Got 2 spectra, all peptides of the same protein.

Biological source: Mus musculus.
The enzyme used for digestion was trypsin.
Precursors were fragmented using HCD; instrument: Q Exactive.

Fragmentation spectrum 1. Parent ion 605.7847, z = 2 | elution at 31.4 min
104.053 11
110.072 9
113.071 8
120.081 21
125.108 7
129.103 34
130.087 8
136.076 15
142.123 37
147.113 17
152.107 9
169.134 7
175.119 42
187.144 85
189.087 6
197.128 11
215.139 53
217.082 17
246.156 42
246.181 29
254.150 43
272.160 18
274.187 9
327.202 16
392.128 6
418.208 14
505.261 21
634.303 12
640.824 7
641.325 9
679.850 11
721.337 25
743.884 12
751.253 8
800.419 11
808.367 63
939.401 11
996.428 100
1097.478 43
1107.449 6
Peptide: ITGMSSEGSDVK (99%)
Assignments:
imm. M 104.053
y1-H2O+ 129.103
y1-NH3+ 130.087
y1+ 147.113
a2+ 187.144
internal-SE-CO 189.087
b2-H2O+ 197.128
b2+ 215.139
internal-SE 217.082
y2+ 246.181
b3-H2O+ 254.150
b3+ 272.160
y5+ 505.261
y6+ 634.303
y7+ 721.337
y8+ 808.367
y9+ 939.401
y10+ 996.428
y11+ 1097.478

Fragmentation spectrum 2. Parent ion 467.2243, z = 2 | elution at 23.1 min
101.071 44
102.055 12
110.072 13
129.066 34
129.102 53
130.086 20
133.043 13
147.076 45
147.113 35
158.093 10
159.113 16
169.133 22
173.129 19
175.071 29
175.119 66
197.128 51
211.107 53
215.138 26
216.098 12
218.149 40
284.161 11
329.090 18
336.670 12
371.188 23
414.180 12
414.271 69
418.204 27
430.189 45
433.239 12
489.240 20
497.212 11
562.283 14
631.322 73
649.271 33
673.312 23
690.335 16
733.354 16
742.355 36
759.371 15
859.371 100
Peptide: SSQGC[+57.0215]PVAK (99%)
Assignments:
imm. Q 101.071
y1-H2O+ 129.102
y1-NH3+ 130.086
imm. C(cam) 133.043
a2+ 147.076
y1+ 147.113
b2+ 175.071
y2+ 218.149
internal-GC[+57.0215]PV 414.180
y4+ 414.271
y6+ 631.322
y7-NH3+ 742.355
y7+ 759.371

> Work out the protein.
Methylcytosine dioxygenase TET1 (Tet1, Q3URK3).